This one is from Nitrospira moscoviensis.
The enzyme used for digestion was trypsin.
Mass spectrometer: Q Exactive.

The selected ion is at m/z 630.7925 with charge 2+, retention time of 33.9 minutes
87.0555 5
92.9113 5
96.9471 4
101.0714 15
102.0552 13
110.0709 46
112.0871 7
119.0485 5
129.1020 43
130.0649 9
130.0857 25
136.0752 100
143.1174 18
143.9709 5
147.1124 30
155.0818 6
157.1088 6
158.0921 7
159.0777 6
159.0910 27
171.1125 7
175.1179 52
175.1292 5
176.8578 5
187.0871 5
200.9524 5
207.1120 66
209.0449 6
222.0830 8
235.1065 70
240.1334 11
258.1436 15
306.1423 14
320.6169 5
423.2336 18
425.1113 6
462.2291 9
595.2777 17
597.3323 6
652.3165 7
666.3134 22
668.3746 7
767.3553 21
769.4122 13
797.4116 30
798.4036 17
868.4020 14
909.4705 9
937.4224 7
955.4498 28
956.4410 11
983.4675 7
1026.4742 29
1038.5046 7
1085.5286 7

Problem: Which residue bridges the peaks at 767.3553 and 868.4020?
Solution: The match is threonine (T): gap 101.0467, residue mass 101.0477.

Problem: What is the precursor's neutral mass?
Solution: It comes to 1259.570 Da, via (m/z − 1.00728) × 2.

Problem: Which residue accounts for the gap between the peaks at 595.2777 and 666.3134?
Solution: The gap amounts to 71.0357; the matching residue is alanine (A) at residue mass 71.0371.

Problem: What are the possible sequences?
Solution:
1. YAASTTAGDFTR [99%]

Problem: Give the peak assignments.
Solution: 112.0871: immonium R-17, 136.0752: immonium Y, 157.1088: y(1)-18, 158.0921: y(1)-17, 175.1179: y(1), 207.1120: a(2), 235.1065: b(2), 306.1423: b(3), 423.2336: y(3), 595.2777: b(6), 666.3134: b(7), 767.3553: y(7), 868.4020: y(8), 937.4224: y(9)-18, 955.4498: y(9), 1026.4742: y(10)

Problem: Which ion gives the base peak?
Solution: At m/z 136.0752 the ion is immonium Y, which denotes the immonium ion of tyrosine.

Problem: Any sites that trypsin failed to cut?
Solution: The peptide contains none.